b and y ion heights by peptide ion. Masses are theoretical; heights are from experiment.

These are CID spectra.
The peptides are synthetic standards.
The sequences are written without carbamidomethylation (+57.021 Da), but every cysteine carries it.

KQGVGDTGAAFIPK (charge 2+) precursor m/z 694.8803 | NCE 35
244.166; 33 y2 | 257.161; 2 b2
357.250; 5 y3 | 413.251; 3 b4
504.318; 4 y4 | 516.759; 3 b11^2+
566.803; 1 y12^2+ | 573.301; 2 b12^2+
575.355; 3 y5 | 585.299; 16 b6
621.828; 23 b13^2+ | 630.833; 28 y13^2+
686.347; 29 b7 | 703.414; 4 y7
804.461; 23 y8 | 814.405; 5 b9
885.442; 6 b10 | 919.488; 4 y9
976.510; 19 y10 | 1032.511; 17 b11
1075.578; 4 y11 | 1132.600; 21 y12
1145.595; 100 b12 | 1260.658; 7 y13

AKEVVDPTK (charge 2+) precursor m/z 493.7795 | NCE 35
147.113; 7 y1 | 200.139; 21 b2
329.182; 14 b3 | 345.213; 100 y3
420.727; 14 b8^2+ | 428.250; 14 b4
458.261; 50 y8^2+ | 460.240; 36 y4
527.319; 14 b5 | 559.309; 29 y5
642.346; 100 b6 | 658.377; 43 y6
787.420; 100 y7 | 840.446; 7 b8

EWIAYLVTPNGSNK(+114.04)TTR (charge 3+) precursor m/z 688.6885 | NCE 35
316.129; 3 b2 | 377.214; 1 y3
410.717; 17 y6^2+ | 429.213; 3 b3
439.228; 1 y7^2+ | 496.249; 2 y8^2+
500.250; 2 b4 | 544.776; 33 y9^2+
595.300; 55 y10^2+ | 619.352; 2 y4
644.834; 100 y11^2+ | 663.314; 5 b5
701.376; 58 y12^2+ | 733.395; 2 y5
776.398; 3 b6 | 782.908; 58 y13^2+
818.426; 15 y14^2+ | 820.427; 4 y6
844.426; 2 b14^2+ | 874.968; 8 y15^2+
875.466; 26 b7 | 877.449; 3 y7
894.949; 2 b15^2+ | 945.473; 2 b16^2+
976.514; 2 b8 | 991.492; 3 y8
1088.544; 4 y9 | 1189.592; 1 y10

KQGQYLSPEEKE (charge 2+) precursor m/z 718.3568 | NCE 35
257.161; 4 b2 | 276.155; 19 y2
314.182; 9 b3 | 405.198; 32 y3
442.241; 6 b4 | 516.261; 9 b9^2+
534.241; 6 y4 | 580.783; 3 b10^2+
590.280; 8 y10^2+ | 605.304; 12 b5
631.293; 96 y5 | 644.830; 34 b11^2+
654.309; 30 y11^2+ | 805.420; 100 b7
831.409; 22 y7 | 902.473; 3 b8
994.473; 24 y8 | 1031.516; 72 b9
1122.531; 4 y9 | 1160.558; 92 b10
1179.553; 45 y10 | 1288.653; 3 b11
1307.611; 21 y11

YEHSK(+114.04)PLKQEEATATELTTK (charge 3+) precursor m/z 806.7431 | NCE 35
248.160; 4 y2 | 293.113; 2 b2
296.171; 2 y5^2+ | 346.695; 2 y6^2+
349.208; 10 y3 | 382.213; 4 y7^2+
428.701; 2 b6^2+ | 430.172; 22 b3
432.737; 4 y8^2+ | 462.292; 18 y4
468.256; 2 y9^2+ | 485.243; 4 b7^2+
517.204; 10 b4 | 532.777; 4 y10^2+
549.291; 16 b8^2+ | 591.335; 10 y5
597.298; 4 y11^2+ | 613.320; 39 b9^2+
661.328; 10 y12^2+ | 677.841; 45 b10^2+
692.383; 47 y6 | 725.375; 53 y13^2+
742.362; 75 b11^2+ | 759.342; 45 b5
763.420; 61 y7 | 777.881; 76 b12^2+
828.405; 31 b13^2+ | 830.444; 49 y15^2+
856.395; 4 b6 | 864.467; 100 y8
914.447; 6 b15^2+ | 935.504; 53 y9
951.513; 35 y16^2+ | 969.479; 27 b7
978.969; 20 b16^2+ | 995.029; 59 y17^2+
1035.510; 20 b17^2+ | 1063.558; 18 y18^2+
1064.547; 57 y10 | 1086.034; 16 b18^2+
1097.574; 18 b8 | 1128.079; 14 y19^2+
1136.558; 8 b19^2+ | 1193.590; 29 y11
1225.632; 4 b9 | 1321.648; 10 y12
1354.675; 4 b10 | 1449.743; 2 y13

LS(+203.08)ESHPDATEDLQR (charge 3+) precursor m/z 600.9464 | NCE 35
416.262; 3 y3 | 522.751; 5 y9^2+
531.289; 2 y4 | 533.245; 100 b3
591.281; 7 y10^2+ | 634.797; 3 y11^2+
699.318; 9 y12^2+ | 757.336; 2 b5
832.416; 1 y7 | 844.374; 1 y13^2+
1044.496; 3 y9

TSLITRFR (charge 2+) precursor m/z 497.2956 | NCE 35
175.119; 50 y1 | 189.087; 23 b2
290.172; 9 y4^2+ | 302.171; 36 b3
322.187; 50 y2 | 346.714; 41 y5^2+
403.256; 100 y6^2+ | 410.240; 14 b7^2+
415.255; 23 b4 | 446.772; 91 y7^2+
478.288; 41 y3 | 516.303; 9 b5
579.336; 86 y4 | 672.404; 59 b6
692.420; 45 y5 | 805.504; 14 y6
819.472; 64 b7

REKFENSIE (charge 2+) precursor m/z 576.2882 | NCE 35
261.145; 14 y2 | 286.151; 22 b2
345.682; 12 b5^2+ | 402.704; 31 b6^2+
414.246; 37 b3 | 446.220; 22 b7^2+
462.219; 18 y4 | 502.762; 100 b8^2+
561.314; 25 b4 | 591.262; 4 y5
690.357; 67 b5 | 738.330; 4 y6
804.400; 51 b6 | 866.425; 4 y7
891.432; 27 b7 | 1004.516; 14 b8

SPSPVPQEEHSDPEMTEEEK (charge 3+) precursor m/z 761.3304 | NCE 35
272.124; 3 b3 | 276.155; 2 y2
468.245; 6 b5 | 496.716; 7 y8^2+
534.241; 1 y4 | 544.754; 6 b10^2+
554.229; 5 y9^2+ | 588.270; 2 b11^2+
635.288; 1 y5 | 645.784; 25 b12^2+
666.275; 3 y11^2+ | 693.357; 1 b7
694.310; 34 b13^2+ | 730.796; 7 y12^2+
766.329; 2 y6 | 795.317; 1 y13^2+
822.399; 2 b8 | 824.351; 3 b15^2+
859.346; 1 y14^2+ | 895.371; 1 y7
907.873; 100 y15^2+ | 939.397; 1 b17^2+
951.442; 2 b9 | 957.407; 6 y16^2+
992.424; 37 y8 | 1003.918; 9 b18^2+
1005.933; 96 y17^2+ | 1049.449; 47 y18^2+
1068.439; 3 b19^2+ | 1088.501; 2 b10
1107.451; 4 y9 | 1194.483; 3 y10
1290.560; 2 b12

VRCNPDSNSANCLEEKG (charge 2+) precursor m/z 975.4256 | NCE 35
333.177; 7 y3 | 462.219; 11 y4
530.250; 19 b4 | 551.241; 4 b10^2+
575.304; 3 y5 | 608.262; 3 b11^2+
627.303; 7 b5 | 688.278; 16 b12^2+
710.804; 3 y13^2+ | 735.334; 19 y6
742.330; 100 b6 | 744.820; 5 b13^2+
767.826; 2 y14^2+ | 809.341; 3 b14^2+
829.362; 17 b7 | 847.841; 2 y15^2+
849.377; 17 y7 | 873.862; 24 b15^2+
920.414; 16 y8 | 925.891; 17 y16^2+
937.910; 22 b16^2+ | 943.405; 28 b8
1007.446; 7 y9 | 1030.437; 10 b9
1101.474; 21 b10 | 1121.489; 7 y10
1208.521; 59 y11 | 1215.517; 29 b11
1375.548; 5 b12 | 1420.601; 22 y13
1488.632; 28 b13 | 1617.674; 42 b14
1694.674; 3 y15 | 1746.717; 21 b15

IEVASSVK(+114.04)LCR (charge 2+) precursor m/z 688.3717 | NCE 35
243.134; 47 b2 | 335.150; 44 y2
342.202; 33 b3 | 395.224; 2 y5^2+
413.239; 28 b4 | 438.740; 3 y6^2+
448.234; 62 y3 | 464.759; 1 b8^2+
482.256; 23 y7^2+ | 500.271; 7 b5
517.774; 16 y8^2+ | 521.301; 2 b9^2+
567.308; 100 y9^2+ | 587.304; 13 b6
601.316; 2 b10^2+ | 631.830; 67 y10^2+
789.440; 42 y5 | 876.472; 56 y6
928.510; 34 b8 | 963.504; 96 y7
1034.541; 67 y8 | 1041.594; 22 b9
1133.609; 29 y9 | 1201.625; 15 b10

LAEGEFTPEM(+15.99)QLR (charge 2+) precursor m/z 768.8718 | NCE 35
288.203; 1 y2 | 314.171; 2 b3
371.193; 2 b4 | 395.200; 1 y6^2+
416.262; 3 y3 | 445.724; 1 y7^2+
500.235; 6 b5 | 563.297; 4 y4
583.779; 4 y9^2+ | 612.290; 4 y10^2+
647.304; 14 b6 | 676.811; 8 y11^2+
692.340; 2 y5 | 712.330; 8 y12^2+
748.351; 24 b7 | 789.392; 100 y6
890.440; 46 y7 | 974.447; 2 b9
1037.508; 34 y8 | 1121.482; 1 b10
1166.551; 4 y9 | 1223.573; 8 y10
1249.541; 1 b11 | 1352.615; 1 y11
1362.625; 3 b12